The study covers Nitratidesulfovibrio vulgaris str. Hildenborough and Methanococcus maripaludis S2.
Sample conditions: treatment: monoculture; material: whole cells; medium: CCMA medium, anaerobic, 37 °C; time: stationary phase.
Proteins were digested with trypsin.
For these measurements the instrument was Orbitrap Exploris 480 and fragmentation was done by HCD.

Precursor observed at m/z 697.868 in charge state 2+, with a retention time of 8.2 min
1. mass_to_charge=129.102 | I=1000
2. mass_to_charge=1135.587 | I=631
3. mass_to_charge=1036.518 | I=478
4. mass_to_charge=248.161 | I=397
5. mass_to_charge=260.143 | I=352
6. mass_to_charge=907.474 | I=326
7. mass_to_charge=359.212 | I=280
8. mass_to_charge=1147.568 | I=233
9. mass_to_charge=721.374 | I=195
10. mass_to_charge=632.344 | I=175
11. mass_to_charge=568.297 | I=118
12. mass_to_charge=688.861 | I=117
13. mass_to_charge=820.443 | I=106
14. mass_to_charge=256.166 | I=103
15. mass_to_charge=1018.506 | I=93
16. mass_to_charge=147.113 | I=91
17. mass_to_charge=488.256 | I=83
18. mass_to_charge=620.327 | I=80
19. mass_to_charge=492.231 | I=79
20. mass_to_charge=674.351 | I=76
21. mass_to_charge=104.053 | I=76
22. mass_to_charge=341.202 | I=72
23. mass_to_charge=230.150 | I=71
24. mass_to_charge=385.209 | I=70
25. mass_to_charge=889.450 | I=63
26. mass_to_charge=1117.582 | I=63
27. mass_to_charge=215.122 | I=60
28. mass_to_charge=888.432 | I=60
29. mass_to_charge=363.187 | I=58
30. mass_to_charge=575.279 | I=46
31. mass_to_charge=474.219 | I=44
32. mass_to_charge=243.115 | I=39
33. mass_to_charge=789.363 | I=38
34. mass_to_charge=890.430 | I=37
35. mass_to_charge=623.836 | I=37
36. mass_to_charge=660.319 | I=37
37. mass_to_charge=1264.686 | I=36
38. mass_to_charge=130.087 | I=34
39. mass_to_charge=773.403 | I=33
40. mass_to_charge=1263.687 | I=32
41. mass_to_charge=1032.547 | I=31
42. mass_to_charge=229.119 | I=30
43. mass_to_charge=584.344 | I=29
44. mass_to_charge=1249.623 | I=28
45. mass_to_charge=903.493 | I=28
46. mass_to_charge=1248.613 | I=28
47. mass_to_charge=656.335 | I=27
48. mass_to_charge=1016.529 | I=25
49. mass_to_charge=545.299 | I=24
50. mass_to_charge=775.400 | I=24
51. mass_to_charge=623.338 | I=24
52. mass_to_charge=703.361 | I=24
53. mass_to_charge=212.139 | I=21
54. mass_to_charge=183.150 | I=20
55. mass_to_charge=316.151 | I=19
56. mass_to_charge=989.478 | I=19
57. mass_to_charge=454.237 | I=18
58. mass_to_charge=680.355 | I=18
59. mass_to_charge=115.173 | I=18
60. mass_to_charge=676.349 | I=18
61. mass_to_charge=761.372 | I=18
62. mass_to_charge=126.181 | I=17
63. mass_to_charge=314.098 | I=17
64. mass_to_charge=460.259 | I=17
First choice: MKVESVTKEDTK (0.99)
Molecular formula: C58H103N15O22S
Calculated mass: 1393.7123 Da
Explained intensity: 88%
Bonds covered: 11 of 11
Protein match: Transcription initiation factor IIB (tfb, Q6M176)
Position in protein: 1-12
Taxon: Methanococcus maripaludis
Order taken from the database: none
Assignments:
104.053: Imm-M
129.102: y1-H2O
130.087: y1-NH3
147.113: y1
229.119: int. VE
230.150: y2-H2O
243.115: b2-NH3
248.161: y2
260.143: b2
316.151: int. VES
341.202: b3-H2O
359.212: b3
363.187: y3
454.237: y8^2
460.259: a4
474.219: y4-H2O
488.256: b4
492.231: y4
568.297: y10^2
620.327: y5
623.338: y11-H2O^2
623.836: y11-NH3^2
632.344: y11^2
674.351: b6
688.861: parent-H2O^2
703.361: y6-H2O
721.374: y6
775.400: b7
820.443: y7
903.493: b8
907.474: y8
1018.506: y9-H2O
1032.547: b9
1036.518: y9
1117.582: y10-H2O
1135.587: y10
1147.568: b10
1248.613: b11
1249.623: b11 13C
1263.687: y11
1264.686: y11 13C